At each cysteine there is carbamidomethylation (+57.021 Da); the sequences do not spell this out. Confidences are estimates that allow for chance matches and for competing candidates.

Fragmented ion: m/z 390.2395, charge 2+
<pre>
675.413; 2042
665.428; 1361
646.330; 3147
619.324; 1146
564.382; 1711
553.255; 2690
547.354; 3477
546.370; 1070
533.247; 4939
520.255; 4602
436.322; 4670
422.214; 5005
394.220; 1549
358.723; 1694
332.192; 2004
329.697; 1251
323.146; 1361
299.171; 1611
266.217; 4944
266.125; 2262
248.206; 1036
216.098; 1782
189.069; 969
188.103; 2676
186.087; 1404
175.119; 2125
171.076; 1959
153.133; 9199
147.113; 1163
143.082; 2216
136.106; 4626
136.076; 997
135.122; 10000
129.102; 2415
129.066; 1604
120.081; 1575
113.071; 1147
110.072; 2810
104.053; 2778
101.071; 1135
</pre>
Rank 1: NTQGILK[Label:13C(6)], probability 99%
Modifications: a heavy SILAC label on K7 | Theoretical neutral mass: 778.4644 Da | Matched intensity: 45% | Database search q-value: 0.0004 | Order not shown by the fragments: G4-I5
Ion assignments:
101.071	immonium Q
135.122	y1-H2O
136.106	y1-NH3
153.133	y1
188.103	a2
216.098	b2
248.206	y2-H2O
266.217	y2
299.171	QGI internal
436.322	y4
547.354	y5-NH3
564.382	y5
665.428	y6

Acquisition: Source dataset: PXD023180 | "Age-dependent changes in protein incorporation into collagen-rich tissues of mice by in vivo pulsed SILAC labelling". The sample was obtained from Mus musculus. The enzyme used for digestion was trypsin. Precursor fragmentation: HCD.